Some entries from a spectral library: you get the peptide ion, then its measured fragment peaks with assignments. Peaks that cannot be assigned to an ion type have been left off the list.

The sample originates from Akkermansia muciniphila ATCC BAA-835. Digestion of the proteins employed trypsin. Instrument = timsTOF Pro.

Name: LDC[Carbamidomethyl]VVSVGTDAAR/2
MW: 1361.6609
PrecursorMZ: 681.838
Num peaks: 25
260.106 4 internal C[Carbamidomethyl]V
317.194 3 y3
361.154 7 a3
389.147 50 b3
432.219 3 y4
460.223 16 a4
474.197 12 internal DC[Carbamidomethyl]VV
478.760 2 y10-H2O++
488.216 32 b4
533.265 4 y5
559.288 9 a5
567.780 11 y11++
573.259 3 y6-NH3
587.282 23 b5
590.287 69 y6
656.307 10 b6-H2O
672.330 3 y7-NH3
689.354 35 y7
755.372 10 b7-H2O
773.383 5 b7
776.388 100 y8
830.398 3 b8
875.455 76 y9
974.521 12 y10
1362.664 29 prec
Match confidence: 0.99

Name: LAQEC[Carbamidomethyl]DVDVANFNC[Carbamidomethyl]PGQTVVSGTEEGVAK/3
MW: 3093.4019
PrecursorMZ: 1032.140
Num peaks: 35
218.148 5 y2
283.138 5 internal PGQ
313.187 4 b3
317.220 3 y3
374.237 5 y4
442.230 4 b4
483.257 6 internal PGQTV
503.274 8 y5
602.260 12 b5
632.319 5 y6
733.370 4 y7
790.392 49 y8
816.357 39 b7
877.420 57 y9
931.385 18 b8
940.442 17 y18++
976.487 33 y10
988.952 5 y19-NH3++
1024.480 4 y20-NH3++
1026.458 26 prec-NH3+++
1030.445 16 b9
1075.552 16 y11
1101.485 15 b10
1176.611 3 y12
1215.537 3 b11
1458.740 100 y15
1618.768 59 y16
1636.660 56 b14
1732.818 24 y17
1993.928 28 y19
2100.909 29 b19-H2O
2118.920 18 b19
2164.044 7 y21
2218.007 11 b20
3094.408 42 prec
Match confidence: 0.99